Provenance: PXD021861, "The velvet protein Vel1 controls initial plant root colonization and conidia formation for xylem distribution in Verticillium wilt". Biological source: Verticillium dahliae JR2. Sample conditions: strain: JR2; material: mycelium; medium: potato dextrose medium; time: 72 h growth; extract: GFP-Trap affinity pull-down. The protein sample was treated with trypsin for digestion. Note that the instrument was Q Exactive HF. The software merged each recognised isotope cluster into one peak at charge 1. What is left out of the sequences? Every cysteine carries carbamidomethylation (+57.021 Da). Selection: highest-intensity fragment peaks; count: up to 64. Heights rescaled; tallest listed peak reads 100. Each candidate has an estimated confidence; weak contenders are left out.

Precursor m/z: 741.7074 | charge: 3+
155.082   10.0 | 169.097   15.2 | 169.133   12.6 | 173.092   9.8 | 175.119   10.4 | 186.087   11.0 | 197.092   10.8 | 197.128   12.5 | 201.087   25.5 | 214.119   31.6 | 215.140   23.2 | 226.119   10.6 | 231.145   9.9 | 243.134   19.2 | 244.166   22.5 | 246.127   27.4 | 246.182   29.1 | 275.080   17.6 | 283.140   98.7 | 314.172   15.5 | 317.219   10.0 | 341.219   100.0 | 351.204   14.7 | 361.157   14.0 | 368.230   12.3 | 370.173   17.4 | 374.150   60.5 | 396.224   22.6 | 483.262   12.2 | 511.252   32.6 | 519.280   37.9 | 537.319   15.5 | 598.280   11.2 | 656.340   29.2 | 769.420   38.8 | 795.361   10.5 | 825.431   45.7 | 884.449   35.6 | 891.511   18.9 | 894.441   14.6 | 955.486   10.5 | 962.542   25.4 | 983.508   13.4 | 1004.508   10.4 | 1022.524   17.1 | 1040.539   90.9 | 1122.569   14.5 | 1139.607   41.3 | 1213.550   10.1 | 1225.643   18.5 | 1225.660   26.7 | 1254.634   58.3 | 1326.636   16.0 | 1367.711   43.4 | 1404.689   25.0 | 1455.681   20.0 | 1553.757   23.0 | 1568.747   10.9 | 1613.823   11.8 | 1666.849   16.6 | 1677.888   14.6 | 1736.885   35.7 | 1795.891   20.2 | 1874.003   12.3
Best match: VNCISPGQIDVGVDLHGTDVK (99%)
Modifications: only the fixed ones; Monoisotopic mass: 2222.1001 Da; Precursor error: +0.1 ppm; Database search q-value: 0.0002; Order taken from the database: V1-N2, P6-Q8, G17-D19, V20-K21
Annotated peaks: 155.082 -> int PG; 186.087 -> int GQ; 197.092 -> b2-17; 214.119 -> b2; 246.182 -> y2; 275.080 -> int NC; 283.140 -> int PGQ; 361.157 -> int CIS; 370.173 -> int SPGQ; 374.150 -> b3; 396.224 -> int PGQI; 483.262 -> y9-18^2; 511.252 -> int PGQID; 519.280 -> y5; 656.340 -> y6; 769.420 -> y7; 825.431 -> y16^2; 884.449 -> y8; 983.508 -> y9; 1022.524 -> y10-18; 1040.539 -> y10; 1139.607 -> y11; 1254.634 -> y12; 1367.711 -> y13; 1736.885 -> y17